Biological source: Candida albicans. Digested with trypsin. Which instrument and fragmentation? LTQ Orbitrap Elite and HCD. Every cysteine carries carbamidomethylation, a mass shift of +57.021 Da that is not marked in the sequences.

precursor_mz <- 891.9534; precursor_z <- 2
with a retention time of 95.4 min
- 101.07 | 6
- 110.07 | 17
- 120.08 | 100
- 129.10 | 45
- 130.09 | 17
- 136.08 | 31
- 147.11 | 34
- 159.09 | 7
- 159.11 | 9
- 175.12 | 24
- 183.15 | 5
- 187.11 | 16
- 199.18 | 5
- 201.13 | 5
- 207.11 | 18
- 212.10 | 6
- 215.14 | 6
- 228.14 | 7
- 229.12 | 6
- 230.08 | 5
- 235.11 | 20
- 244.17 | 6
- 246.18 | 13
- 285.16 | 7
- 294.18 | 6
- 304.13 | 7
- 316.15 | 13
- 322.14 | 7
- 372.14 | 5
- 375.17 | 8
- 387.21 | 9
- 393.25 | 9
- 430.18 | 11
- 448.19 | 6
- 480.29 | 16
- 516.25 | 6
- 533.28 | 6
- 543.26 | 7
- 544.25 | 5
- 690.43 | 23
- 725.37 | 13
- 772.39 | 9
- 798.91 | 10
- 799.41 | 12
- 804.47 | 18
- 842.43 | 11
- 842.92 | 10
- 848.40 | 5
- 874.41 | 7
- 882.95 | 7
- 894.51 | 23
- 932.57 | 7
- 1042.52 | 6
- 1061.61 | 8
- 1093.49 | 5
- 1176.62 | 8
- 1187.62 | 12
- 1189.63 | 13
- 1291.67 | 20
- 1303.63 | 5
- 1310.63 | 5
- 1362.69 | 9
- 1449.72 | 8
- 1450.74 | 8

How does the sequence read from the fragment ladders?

With a charge of 2+, the precursor at m/z 891.9534 amounts to 1781.892 Da as a neutral molecule.

Stepping through the y ions from the C-terminus, beginning from water plus a proton (19.018):
y1 147.11: +128.09 = K
y2 246.18: +99.07 = V
y3 393.25: +147.07 = F
y4 480.29: +87.04 = S
y6 690.43: +210.14 = possibly L/I + P (order not shown)
y7 804.47: +114.04 = N
y8 932.57: +128.10 = K
y9 1061.61: +129.04 = E
y11 1291.67: +230.06 = a gap consistent with D + D
y12 1362.69: +71.02 = A
y13 1449.72: +87.03 = S
Remainder from the last y ion to MH+: 333.18 = a gap that this step does not resolve

b ions in order from the N-terminus, measured from a proton (1.007):
b2 187.11: +186.10 = possibly S + V (order not shown)
b? 1093.49: +906.38 = a gap that this step does not resolve
b? 1303.63: +210.14 = possibly L/I + P (order not shown)

Between the cleavages of b 187.11 and y 1449.72, by the precursor mass: 147.08 = F

Together the steps give [186.10]FSA[230.06]EKN[210.14]SFVK, with each open stretch written as its mass.

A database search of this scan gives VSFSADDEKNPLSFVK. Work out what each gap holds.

- VS: calculated 186.100, observed 186.10
- DD: calculated 230.054, observed 230.06
- PL: calculated 210.137, observed 210.14
The whole peptide comes to 1781.884 Da, against 1781.892 measured.

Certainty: 0.99
Peak annotations: 120.08 -> Imm-F; 129.10 -> y1-H2O; 147.11 -> y1; 690.43 -> y6; 235.11 -> internal SF; 1291.67 -> y11; 207.11 -> internal SF-CO; 804.47 -> y7; 130.09 -> y1-NH3; 480.29 -> y4; 187.11 -> b2; 725.37 -> y13 2+; 246.18 -> y2; 799.41 -> y14 2+ 13C; 842.43 -> y15 2+; 798.91 -> y14 2+; 393.25 -> y3; 1362.69 -> y12; 159.11 -> a2; 1061.61 -> y9; 1449.72 -> y13; 304.13 -> internal SFS-H2O; 882.95 -> precursor-H2O 2+; 932.57 -> y8; 322.14 -> internal SFS; 212.10 -> internal NP; 201.13 -> internal LS; 1093.49 -> b10; 1303.63 -> b12